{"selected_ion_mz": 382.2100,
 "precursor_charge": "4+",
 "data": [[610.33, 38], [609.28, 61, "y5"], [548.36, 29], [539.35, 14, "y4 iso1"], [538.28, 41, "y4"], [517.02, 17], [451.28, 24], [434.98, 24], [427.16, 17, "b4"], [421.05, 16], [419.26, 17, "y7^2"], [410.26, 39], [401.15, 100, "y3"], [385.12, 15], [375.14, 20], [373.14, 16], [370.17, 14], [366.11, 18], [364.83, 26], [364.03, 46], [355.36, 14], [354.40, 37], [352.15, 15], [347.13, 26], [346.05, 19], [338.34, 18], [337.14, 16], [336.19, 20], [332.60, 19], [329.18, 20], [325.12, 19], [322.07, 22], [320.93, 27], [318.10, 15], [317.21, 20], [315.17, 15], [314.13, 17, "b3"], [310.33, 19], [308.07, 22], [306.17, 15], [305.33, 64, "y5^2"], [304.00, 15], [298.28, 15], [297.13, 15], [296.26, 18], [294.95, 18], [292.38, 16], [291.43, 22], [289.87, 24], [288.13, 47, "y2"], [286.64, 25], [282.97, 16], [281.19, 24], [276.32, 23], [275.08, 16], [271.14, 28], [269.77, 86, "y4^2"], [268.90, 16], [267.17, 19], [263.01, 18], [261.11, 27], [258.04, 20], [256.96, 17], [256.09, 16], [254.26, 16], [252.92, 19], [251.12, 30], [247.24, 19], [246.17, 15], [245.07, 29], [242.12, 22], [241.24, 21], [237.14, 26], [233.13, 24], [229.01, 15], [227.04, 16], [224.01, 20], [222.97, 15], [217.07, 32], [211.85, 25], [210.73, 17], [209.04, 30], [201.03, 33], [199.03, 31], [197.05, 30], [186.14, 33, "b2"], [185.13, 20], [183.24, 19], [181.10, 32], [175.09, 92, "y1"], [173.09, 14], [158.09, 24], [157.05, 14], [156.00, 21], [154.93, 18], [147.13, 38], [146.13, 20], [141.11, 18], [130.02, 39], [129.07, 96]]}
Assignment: GKQLM[Oxidation]DEVAHLLR
How sure: 99%
Other possibilities: n/a
Modified residues: oxidation on M5
Formula: C65H112N20O20S
Calculated mass: 1524.8082 Da
Intensity explained: 23%
Protein's organism: Rattus norvegicus
Order not shown by the fragments: G1-K2, M5-D6, E7-V8

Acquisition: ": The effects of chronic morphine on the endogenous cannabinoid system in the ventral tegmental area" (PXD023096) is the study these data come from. The sample analysed here came from Rattus norvegicus. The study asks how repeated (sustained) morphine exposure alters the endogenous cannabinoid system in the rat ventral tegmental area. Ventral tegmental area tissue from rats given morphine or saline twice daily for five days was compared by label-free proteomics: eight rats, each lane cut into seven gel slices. Sample details: strain: Sprague Dawley; material: ventral tegmental area tissue; extract: RIPA lysate, SDS-PAGE in-gel trypsin digest. Acquisition was done on Orbitrap Fusion Lumos. Fragment masses are of low resolution, good to about 0.5 m/z.